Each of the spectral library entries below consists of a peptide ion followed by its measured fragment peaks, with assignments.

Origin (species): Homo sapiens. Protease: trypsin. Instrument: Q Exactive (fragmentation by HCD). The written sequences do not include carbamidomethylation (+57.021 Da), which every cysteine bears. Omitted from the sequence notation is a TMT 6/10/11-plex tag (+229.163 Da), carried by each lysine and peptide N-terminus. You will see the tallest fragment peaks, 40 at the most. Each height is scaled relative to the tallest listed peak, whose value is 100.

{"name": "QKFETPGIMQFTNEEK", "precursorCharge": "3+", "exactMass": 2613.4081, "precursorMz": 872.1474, "ions": [[110.072,14],[120.081,15,"imm. F"],[155.082,8,"internal-PG"],[175.120,11],[230.171,100,"intact tag"],[248.181,17],[268.167,8,"internal-PGI"],[315.258,8],[343.256,15],[376.277,44,"y1"],[433.298,11],[456.339,12],[482.308,10],[496.305,29,"b4^2+"],[505.320,23,"y2"],[524.819,8],[532.830,9],[546.828,25,"b5^2+"],[569.423,7],[623.866,60,"b7^2+"],[634.364,15,"y3"],[666.411,27],[680.408,35,"b8^2+"],[745.928,21,"b9^2+"],[748.406,20,"y4"],[754.443,8],[772.484,10],[809.955,13,"b10^2+"],[849.455,35,"y5"],[991.599,16,"b4"],[996.524,26,"y6"],[1064.663,8],[1092.649,17,"b5"],[1107.557,8,"y7-NH3"],[1124.582,10,"y7"],[1176.634,10],[1246.728,9,"b7"],[1255.622,10,"y8"],[1586.855,9],[1587.905,8]]}
Match probability: 0.99